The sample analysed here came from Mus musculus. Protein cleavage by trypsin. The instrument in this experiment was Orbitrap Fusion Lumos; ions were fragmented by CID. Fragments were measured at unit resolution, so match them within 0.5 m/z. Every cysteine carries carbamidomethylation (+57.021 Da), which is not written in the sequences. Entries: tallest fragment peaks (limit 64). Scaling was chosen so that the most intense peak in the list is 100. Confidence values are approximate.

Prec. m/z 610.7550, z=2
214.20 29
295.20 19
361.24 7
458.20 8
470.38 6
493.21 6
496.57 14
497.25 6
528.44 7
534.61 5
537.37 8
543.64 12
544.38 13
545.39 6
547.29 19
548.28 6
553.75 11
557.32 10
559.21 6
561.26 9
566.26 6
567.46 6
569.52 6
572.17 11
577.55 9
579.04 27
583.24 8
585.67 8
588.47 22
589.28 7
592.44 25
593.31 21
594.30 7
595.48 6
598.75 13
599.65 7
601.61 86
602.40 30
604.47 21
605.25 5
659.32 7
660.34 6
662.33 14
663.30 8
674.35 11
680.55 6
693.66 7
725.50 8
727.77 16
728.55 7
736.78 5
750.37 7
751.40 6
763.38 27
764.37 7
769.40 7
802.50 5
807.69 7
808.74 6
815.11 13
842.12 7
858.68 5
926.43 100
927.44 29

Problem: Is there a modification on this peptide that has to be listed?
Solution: Yes (oxidation on M2).

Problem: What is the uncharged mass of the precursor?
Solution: 1219.495 Da [(m/z − 1.00728) × 2].

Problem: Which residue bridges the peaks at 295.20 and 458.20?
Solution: The gap equals 163.00 and corresponds to tyrosine (Y), which has a residue mass of 163.06.

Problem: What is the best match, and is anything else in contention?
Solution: FM[+15.9949]YTDWADR
Match probability: 0.99

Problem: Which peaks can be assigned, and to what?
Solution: b2+ at 295.20, y3+ at 361.24, b3+ at 458.20, y8++ at 537.37, y4+ at 547.29, y4+ M+1 at 548.28, b4+ at 559.21, precursor-H2O++ at 601.61, y5+ at 662.33, y5+ M+1 at 663.30, b5+ at 674.35, y6+ at 763.38, y6+ M+1 at 764.37, y7+ at 926.43, y7+ M+1 at 927.44

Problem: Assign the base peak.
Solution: Assignment for m/z 926.43: y7+, i.e. the last 7 residues (YTDWADR), charge 1+.

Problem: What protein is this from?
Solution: Neuroligin-1 (Nlgn1, Q99K10), residues 458 to 466; it is shared, with other genes numbering 5.